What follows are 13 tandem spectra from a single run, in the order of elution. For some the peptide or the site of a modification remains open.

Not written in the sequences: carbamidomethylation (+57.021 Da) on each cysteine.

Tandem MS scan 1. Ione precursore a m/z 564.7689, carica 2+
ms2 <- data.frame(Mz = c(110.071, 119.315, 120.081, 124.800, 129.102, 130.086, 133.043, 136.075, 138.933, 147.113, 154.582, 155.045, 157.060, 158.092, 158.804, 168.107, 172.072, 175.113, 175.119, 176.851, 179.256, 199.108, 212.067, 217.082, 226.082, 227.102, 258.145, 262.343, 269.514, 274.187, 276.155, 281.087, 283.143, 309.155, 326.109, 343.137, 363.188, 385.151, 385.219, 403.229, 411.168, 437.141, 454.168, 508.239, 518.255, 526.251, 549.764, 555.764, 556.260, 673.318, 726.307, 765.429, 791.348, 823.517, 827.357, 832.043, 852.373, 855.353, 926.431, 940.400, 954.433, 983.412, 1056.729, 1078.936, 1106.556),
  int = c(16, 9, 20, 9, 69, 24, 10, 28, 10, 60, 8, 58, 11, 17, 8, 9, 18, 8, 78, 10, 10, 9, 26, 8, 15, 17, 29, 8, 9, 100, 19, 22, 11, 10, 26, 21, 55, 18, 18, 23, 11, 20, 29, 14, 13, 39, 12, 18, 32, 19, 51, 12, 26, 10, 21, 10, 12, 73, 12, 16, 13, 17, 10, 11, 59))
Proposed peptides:
1) KMELSDEVR, carrying a sodium ion in place of a proton (+21.982 Da) at an undetermined site	90%
Neutral mass: 1127.523 Da
Peak annotations: y2 274.187, y1 175.119, b7 855.353, b6 726.307, precursor-NH3^2 556.260, y3 403.229, a7 827.357, y3-H2O 385.219, precursor-H2O^2 555.764, y8-NH3 983.412, y1-NH3 158.092, y4 518.255, y7-NH3 852.373, b3 411.168

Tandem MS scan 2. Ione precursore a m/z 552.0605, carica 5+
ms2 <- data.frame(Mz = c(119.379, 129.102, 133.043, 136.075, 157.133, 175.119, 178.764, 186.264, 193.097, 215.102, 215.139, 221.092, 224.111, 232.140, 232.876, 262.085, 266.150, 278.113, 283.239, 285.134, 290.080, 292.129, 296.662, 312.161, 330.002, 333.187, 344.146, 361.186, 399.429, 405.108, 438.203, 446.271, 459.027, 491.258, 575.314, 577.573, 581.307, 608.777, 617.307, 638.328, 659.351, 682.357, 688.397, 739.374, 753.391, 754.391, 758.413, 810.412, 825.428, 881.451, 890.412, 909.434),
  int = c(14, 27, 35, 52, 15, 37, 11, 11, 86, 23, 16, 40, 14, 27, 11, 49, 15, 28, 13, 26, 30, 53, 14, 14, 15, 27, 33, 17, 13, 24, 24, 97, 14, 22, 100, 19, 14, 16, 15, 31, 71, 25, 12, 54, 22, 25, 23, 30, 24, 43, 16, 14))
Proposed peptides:
1) CEDAESRPACDKDKPPPNIELTGR isolated at M+1	85%
2) CEDAESRPACDKDKPPPN[+0.9840]IELTGR	5%
A deamidated peptide is hard to tell from a heavier isotope of the unmodified one.
Modified residues: only the fixed ones
Neutral mass: 2755.266 Da (M+1 peak)
Peak annotations for the first candidate: y5 575.314, y4 446.271, a2 262.085, y1 175.119, a1 133.043, b2 290.080, y2 232.140, y3 333.187, b3 405.108, y6 688.397

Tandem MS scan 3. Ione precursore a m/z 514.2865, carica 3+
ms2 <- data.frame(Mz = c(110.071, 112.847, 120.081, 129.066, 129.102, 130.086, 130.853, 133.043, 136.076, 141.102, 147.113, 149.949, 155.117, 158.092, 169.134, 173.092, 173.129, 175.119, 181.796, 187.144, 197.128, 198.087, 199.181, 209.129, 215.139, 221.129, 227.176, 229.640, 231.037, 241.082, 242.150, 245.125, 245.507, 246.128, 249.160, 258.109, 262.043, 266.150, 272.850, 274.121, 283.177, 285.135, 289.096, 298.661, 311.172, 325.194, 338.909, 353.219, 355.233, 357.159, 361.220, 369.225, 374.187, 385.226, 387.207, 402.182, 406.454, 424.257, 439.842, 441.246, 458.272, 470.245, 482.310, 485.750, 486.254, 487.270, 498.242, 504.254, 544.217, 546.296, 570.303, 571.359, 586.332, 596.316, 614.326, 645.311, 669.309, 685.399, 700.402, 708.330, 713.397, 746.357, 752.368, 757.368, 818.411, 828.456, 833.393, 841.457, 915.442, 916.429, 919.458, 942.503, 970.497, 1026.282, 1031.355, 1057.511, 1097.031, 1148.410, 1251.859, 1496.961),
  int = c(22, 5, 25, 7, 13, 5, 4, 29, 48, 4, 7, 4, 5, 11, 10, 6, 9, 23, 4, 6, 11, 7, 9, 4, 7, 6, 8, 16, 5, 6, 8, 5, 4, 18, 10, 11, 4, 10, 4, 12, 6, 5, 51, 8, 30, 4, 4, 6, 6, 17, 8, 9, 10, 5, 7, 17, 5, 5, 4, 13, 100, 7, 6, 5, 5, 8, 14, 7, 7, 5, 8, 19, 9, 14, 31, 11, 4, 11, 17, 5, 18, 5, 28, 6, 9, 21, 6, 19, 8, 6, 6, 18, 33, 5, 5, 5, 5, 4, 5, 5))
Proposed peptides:
1) VR[+14.0157]EQSVQEIPVSR	50%
2) VRE[+14.0157]QSVQEIPVSR	35%
These differ only in where the modification sits.
Neutral mass: 1539.838 Da
Peak annotations for the first candidate: y4 458.272, b8 970.497, b5 614.326, y1 175.119, y7 828.456, y5 571.359, b7 841.457, a8 942.503, b6 713.397, y6 700.402, y4^2 229.640, b5-H2O 596.316, y4-NH3 441.246, y1-NH3 158.092, a6 685.399, a5 586.332, b5-H2O^2 298.661, y3 361.220, y4-NH3^2 221.129, b8^2 M+1 486.254, b8^2 485.750, y2-NH3 245.125

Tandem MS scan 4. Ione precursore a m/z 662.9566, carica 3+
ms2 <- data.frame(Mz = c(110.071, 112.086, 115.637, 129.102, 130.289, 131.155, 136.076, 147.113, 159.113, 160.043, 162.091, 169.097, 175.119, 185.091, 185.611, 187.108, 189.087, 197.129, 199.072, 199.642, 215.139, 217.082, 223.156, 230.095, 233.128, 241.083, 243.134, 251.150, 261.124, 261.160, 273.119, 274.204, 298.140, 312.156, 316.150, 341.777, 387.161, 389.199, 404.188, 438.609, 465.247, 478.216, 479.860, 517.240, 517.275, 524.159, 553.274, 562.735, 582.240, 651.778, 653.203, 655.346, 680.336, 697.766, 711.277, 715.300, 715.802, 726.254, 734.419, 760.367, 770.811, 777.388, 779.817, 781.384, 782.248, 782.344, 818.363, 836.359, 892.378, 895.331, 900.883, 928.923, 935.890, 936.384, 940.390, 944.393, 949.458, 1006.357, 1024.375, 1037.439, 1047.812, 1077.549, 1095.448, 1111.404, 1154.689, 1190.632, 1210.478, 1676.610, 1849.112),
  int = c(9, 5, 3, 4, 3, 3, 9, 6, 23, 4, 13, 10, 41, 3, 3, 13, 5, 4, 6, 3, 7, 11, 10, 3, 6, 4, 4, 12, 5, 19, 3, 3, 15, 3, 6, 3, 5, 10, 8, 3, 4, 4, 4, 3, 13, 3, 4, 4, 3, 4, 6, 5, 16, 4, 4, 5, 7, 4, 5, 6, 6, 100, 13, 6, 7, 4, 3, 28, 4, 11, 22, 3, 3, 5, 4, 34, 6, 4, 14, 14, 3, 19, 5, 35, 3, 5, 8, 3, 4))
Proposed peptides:
1) VSEIEEEQEDPYLNDR and a sodium ion in place of a proton (+21.982 Da), position not fixed by the fragments	90%
Neutral mass: 1985.848 Da
Peak annotations: y6 777.388, y1 175.119, y15^2 944.393, y13^2 836.359, a2 159.113, y14^2 900.883, y5 680.336, b3-H2O 298.140, b2 187.108, y4 517.275, y12^2 779.817, int SE 217.082, b2-H2O 169.097, y6^2 389.199, imm. Y 136.076, b10 1210.478, y3 404.188, int EI-CO 215.139, y11^2 M+1 715.802, int PY-CO 233.128, y6-NH3 760.367, y12-H2O^2 770.811, b3 316.150, int SE-H2O 199.072, y11^2 715.300, y15-NH3^2 M+1 936.384, int SE-CO 189.087, imm. R-NH3 112.086, b9 1095.448, y3-NH3 387.161, int PY 261.124, int EI 243.134, y15-NH3^2 935.890, y2-NH3 273.119

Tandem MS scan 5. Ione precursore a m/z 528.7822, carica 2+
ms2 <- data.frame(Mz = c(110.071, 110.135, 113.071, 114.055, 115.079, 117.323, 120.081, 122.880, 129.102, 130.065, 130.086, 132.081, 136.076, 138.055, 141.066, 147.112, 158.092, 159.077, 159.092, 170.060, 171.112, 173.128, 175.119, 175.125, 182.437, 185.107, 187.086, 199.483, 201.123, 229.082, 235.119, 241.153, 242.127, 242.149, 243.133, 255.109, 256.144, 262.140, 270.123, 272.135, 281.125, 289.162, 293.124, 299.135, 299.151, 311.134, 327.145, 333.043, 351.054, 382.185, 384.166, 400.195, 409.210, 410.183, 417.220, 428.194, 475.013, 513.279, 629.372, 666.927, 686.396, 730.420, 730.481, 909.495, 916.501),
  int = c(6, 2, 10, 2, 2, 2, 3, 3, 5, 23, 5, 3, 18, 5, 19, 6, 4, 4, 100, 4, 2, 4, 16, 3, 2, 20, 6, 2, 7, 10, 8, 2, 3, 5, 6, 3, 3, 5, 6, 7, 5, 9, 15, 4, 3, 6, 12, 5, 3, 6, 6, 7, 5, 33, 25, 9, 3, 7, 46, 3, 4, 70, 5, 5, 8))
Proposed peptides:
1) [+26.0157]-GGWTVIQNR	85%
Modified residues: an acetaldehyde adduct on the N-terminus
Taxon: Homo sapiens
Neutral mass: 1055.550 Da
Peak annotations: imm. W 159.092, y6 730.420, y5 629.372, b4-H2O 410.183, y3 417.220, b2 141.066, y1 175.119, b3 327.145, a2 113.071, b4 428.194, y2 289.162, y7 916.501, int TV 201.123, y2-NH3 272.135, y4-NH3 513.279, y3-NH3 400.195, int IQ 242.149, y1-NH3 158.092, int TV-CO 173.128, a3 299.151

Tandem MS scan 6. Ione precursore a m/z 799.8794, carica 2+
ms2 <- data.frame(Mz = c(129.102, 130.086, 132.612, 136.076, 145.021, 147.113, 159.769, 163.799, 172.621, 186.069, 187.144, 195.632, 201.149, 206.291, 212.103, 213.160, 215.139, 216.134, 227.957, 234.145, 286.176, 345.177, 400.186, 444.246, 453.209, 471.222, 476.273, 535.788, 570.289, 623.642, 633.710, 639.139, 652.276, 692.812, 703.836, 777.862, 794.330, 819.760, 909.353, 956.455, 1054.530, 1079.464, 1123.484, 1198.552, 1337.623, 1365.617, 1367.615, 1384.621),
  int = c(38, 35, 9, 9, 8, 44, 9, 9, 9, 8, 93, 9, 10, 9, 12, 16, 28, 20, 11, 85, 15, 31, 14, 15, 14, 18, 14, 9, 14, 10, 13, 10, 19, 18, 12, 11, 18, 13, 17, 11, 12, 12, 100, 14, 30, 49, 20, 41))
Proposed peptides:
1) TLDANQEITDLESK, carrying a sodium ion in place of a proton (+21.982 Da) at an undetermined site	90%
Neutral mass: 1597.744 Da
Peak annotations: b10 1123.484, a2 187.144, y2 234.145, b12 1365.617, y1 147.113, y12 1384.621, y1-H2O 129.102, y1-NH3 130.086, y3-H2O 345.177, a12 1337.623, b2 215.139, y2-H2O 216.134, b7 794.330, y12^2 692.812, y4 476.273, y10 1198.552, y8 956.455

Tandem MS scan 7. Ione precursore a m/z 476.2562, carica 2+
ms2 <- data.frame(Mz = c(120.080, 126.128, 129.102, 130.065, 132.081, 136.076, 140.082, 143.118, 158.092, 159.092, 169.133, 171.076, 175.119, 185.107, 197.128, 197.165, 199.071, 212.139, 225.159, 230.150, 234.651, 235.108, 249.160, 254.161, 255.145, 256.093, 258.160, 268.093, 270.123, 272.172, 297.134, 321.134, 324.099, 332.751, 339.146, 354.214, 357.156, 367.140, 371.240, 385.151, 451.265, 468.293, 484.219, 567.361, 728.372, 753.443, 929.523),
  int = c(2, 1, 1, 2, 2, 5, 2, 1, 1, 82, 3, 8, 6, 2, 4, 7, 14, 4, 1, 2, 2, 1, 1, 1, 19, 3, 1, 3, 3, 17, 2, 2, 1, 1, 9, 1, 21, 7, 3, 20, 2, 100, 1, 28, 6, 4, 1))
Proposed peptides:
1) [+26.0157]-DGWVPVPR	85%
Modified residues: an acetaldehyde adduct on the N-terminus
Neutral mass: 950.498 Da
Peak annotations: y4 468.293, imm. W 159.092, y5 567.361, a3 357.156, b3 385.151, y2-NH3 255.145, y2 272.172, b2 199.071, a2 171.076, b3-H2O 367.140, y1 175.119, y6 753.443, int VP 197.128, int VP-CO 169.133, y3 371.240, y4^2 234.651, y4-NH3 451.265, y2-H2O 254.161, y3-NH3 354.214, y1-NH3 158.092, b4 484.219

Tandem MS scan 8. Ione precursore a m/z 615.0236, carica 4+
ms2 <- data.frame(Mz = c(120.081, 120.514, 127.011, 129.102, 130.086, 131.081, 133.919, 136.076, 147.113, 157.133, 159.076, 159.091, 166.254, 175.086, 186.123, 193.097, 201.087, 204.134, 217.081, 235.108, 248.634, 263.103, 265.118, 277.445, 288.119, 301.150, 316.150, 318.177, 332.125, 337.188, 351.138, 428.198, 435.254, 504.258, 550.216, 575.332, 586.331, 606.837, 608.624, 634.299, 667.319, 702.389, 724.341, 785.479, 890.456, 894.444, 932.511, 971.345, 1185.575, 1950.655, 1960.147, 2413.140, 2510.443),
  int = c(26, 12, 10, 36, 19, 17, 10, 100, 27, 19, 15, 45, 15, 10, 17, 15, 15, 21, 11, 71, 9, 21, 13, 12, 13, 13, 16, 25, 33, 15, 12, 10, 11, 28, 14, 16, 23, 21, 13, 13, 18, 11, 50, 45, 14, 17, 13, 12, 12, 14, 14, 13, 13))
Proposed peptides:
1) DFSAEYEEDGKYQGLGYWNGK isolated at M+1	99%
Modified residues: none
Neutral mass: 2456.065 Da (M+1 peak)
Peak annotations: imm. Y 136.076, a2 235.108, y6 724.341, imm. W 159.091, y1-H2O 129.102, b3-H2O 332.125, y4 504.258, y1 147.113, imm. F 120.081, y3 318.177, y2 204.134, b2 263.103, y1-NH3 130.086, y5 667.319, y8 894.444, int SA-CO 131.081, y2-H2O 186.123, int AE 201.087, int SA 159.076, b5 550.216, int SAE 288.119, y3-NH3 301.150, y10 1185.575

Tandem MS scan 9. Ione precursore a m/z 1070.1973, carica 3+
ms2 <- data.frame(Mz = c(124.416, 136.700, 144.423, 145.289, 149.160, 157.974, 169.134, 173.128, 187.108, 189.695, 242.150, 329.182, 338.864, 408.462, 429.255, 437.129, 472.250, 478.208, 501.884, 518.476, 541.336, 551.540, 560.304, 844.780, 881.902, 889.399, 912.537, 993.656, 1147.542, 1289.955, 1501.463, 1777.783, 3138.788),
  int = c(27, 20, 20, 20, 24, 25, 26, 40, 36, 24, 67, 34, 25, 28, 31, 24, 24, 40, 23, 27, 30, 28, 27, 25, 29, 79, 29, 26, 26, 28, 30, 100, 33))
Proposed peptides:
1) VSIQLEASSAFLAIPVEKNEESQCVCGNK isolated at M+1	60%
Neutral mass: 3207.570 Da (M+1 peak)
Peak annotations: y15 1777.783, y15^2 889.399, y4 478.208, b2 187.108, int SIQ 329.182, b5 541.336

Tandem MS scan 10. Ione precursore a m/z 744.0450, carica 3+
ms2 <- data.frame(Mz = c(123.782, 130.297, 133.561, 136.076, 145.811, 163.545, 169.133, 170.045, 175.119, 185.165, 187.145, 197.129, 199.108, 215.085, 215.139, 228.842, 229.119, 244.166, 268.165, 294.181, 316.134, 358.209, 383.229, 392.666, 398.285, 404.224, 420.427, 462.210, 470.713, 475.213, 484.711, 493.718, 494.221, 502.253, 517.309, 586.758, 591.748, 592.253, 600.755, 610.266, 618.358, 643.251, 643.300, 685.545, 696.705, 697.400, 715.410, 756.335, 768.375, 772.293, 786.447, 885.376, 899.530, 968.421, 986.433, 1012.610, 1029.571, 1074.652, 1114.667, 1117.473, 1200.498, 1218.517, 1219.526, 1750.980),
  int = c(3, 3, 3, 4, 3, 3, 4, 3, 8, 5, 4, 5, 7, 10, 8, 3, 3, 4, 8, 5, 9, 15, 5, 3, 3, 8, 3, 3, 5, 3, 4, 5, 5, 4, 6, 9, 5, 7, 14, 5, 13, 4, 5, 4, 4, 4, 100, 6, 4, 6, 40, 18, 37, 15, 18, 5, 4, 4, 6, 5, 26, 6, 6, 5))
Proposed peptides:
1) LPQGCAEQ[+0.9840]TMTLLAPTLAASR	85%
2) LPQ[+0.9840]GCAEQTMTLLAPTLAASR	10%
These differ only in where the modification sits.
Modified residues: deamidation on Q8
Neutral mass: 2229.113 Da
Peak annotations for the first candidate: y7 715.410, y8 786.447, y9 899.530, b11-H2O 1200.498, b9 986.433, b8 885.376, y7^2 358.209, b9-H2O 968.421, y6 618.358, int TL 215.139, y4 404.224, y1 175.119, int PT 199.108, b11 M+1 1219.526, y5 517.309, b11 1218.517, b7 756.335, y10 1012.610, int TL-H2O 197.129, int LAPT 383.229, b10 1117.473, b6-NH3 610.266, y7-H2O 697.400, int PQGCAE 643.251, int TL-CO 187.145

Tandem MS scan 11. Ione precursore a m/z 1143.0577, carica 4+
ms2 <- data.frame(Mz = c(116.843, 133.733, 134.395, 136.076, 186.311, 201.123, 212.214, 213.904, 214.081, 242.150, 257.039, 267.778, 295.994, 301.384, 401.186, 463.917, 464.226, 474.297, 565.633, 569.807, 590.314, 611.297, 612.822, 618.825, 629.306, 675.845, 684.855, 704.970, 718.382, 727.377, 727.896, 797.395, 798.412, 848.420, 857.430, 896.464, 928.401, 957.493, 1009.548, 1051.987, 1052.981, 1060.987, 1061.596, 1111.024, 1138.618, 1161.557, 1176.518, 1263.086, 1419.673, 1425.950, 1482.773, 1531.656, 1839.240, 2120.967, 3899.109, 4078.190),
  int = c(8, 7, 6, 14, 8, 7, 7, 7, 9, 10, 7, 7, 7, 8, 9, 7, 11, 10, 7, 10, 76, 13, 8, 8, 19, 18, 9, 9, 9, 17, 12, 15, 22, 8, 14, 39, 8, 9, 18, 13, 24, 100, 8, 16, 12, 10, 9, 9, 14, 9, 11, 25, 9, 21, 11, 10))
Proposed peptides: unidentified
Neutral mass: 4568.202 Da

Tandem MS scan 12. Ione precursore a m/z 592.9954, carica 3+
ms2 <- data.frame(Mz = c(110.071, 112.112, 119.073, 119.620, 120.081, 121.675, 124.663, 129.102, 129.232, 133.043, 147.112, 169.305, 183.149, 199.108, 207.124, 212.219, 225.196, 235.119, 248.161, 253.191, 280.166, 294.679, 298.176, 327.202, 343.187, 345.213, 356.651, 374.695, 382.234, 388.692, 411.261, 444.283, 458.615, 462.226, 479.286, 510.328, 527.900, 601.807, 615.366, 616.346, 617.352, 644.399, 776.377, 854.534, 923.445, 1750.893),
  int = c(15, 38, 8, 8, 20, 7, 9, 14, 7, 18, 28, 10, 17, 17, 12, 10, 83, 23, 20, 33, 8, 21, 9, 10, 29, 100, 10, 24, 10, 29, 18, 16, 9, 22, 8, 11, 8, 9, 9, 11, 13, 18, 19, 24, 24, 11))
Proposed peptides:
1) [+26.0157]-LLEPHCFPLSLVPTK	85%
Modified residues: an acetaldehyde adduct on the N-terminus
Neutral mass: 1775.964 Da
Peak annotations: y3 345.213, a2 225.196, a1 112.112, b2 253.191, b6^2 388.692, y1 147.112, y8 854.534, b7 923.445, int PH 235.119, b7^2 462.226, y2 248.161, imm. F 120.081, b6 776.377, y6 644.399, imm. C(cam) 133.043, int PLSL 411.261, int PT 199.108, y4 444.283, imm. H 110.071, y1-H2O 129.102, int PH-CO 207.124, int PLSLV 510.328, b5 616.346, y3-H2O 327.202, b3 382.234, int PLS 298.176, b10-H2O^2 601.807, b4 479.286, int PLS-H2O 280.166

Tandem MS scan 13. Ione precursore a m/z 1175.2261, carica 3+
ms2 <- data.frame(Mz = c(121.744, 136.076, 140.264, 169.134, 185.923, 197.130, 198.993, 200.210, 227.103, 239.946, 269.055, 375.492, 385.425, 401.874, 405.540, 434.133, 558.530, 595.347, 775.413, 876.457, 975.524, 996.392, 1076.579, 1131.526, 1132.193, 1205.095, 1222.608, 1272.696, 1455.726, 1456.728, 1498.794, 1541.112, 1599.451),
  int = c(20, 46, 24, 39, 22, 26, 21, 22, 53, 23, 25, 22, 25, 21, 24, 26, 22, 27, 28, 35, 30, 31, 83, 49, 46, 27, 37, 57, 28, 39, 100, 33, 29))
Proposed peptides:
1) CGDTSSSTVTLGCLVSSYM[+15.9949]PEPVTVTWNSGALK isolated at M+3	90%
Modified residues: oxidation on M19
Neutral mass: 3522.656 Da (M+3 peak)
Peak annotations: y14 1498.794, y10 1076.579, y12 1272.696, imm. Y 136.076, y8 876.457, b10 996.392, y9 975.524, y7 775.413, b4 434.133

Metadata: The protease used was trypsin. For these measurements the instrument was Q Exactive.